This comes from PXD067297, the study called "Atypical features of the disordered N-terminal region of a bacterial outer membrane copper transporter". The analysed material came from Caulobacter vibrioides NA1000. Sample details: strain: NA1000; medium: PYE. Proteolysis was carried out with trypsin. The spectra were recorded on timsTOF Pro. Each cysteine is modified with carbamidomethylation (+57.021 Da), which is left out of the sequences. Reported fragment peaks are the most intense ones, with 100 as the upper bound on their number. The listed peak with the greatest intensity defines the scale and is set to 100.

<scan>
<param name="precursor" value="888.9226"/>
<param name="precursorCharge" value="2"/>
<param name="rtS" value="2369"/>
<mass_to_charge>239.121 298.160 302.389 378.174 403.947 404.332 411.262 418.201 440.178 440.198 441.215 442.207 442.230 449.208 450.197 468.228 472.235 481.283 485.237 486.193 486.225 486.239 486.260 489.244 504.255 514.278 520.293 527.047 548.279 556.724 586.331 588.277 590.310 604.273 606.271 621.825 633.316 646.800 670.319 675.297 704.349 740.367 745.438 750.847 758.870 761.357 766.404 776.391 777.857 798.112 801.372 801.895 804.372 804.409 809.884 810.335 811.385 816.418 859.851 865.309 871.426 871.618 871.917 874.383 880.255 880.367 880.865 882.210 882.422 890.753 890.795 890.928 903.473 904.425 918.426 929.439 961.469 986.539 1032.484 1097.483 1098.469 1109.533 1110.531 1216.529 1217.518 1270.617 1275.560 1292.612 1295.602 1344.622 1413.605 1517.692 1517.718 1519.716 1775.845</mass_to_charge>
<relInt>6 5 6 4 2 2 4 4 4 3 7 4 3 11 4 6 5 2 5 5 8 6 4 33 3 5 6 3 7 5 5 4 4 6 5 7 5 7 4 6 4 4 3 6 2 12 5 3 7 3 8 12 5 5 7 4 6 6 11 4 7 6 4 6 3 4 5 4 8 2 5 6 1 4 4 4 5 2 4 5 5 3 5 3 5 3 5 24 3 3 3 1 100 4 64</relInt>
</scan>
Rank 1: ASTPGAPSFGQWTPMGGK - 90%
Formula: C79H117N21O24S; Theoretical neutral mass: 1775.8301 Da; Mass error: +0.3 ppm; Share of listed intensity explained: 32%; Bond coverage: 7 of 17; Protein: Uncharacterized protein (CCNA_00318, A0A0H3C499); Neutral mass: 1775.831 Da
Peak assignments: y5 (489.24), y7 (776.39), y8 (904.43), y9 (961.47), y12 (1292.61), y12^2 (646.80), y15 (1517.72), y16^2 (809.88), b6 (485.24), y9-H2O^2 (472.24), y12-NH3 (1275.56), y15-NH3^2 (750.85), y16-NH3^2 (801.37)